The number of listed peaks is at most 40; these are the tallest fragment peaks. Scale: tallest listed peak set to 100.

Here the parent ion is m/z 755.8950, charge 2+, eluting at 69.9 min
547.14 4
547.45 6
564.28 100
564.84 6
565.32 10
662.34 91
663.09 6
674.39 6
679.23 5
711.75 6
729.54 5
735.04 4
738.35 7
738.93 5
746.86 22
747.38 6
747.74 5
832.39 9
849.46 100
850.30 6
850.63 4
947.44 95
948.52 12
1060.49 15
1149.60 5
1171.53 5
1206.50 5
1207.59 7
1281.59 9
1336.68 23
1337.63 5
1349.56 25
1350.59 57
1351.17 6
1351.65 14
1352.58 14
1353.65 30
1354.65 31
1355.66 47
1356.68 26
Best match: (tmtpro)-GGQDGIDLFER (confidence 0.99)
Monoisotopic mass: 1509.7748 Da | Share of listed intensity explained: 59% | Backbone bonds with an ion: 7 of 10 | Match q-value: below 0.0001 | From protein: Amidohydrolase-related domain-containing protein (KY5_0296c, A0A291Q1F5) | Residues: 142-152 | Observed mass: 1509.775 Da | Residues the ladder does not order: G2-D4, G5-I6
Interpreted peaks:
y4: 564.28
b4: 662.34
y5: 679.23
parent-H2O 2+: 746.86
b6: 832.39
y7: 849.46
y7 M+1: 850.30
b7: 947.44
b7 M+1: 948.52
b8: 1060.49
y10: 1149.60
b9: 1207.59
b10: 1336.68
b10 M+1: 1337.63

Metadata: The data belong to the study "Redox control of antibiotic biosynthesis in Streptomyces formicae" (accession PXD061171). The sample comes from Streptomyces formicae. Recorded for this sample: material: whole-cell biomass; medium: SFM agar; time: 5 days growth. The peptides result from digestion with trypsin. Acquired on Orbitrap Eclipse with CID. Fragment masses are of low resolution, good to about 0.5 m/z.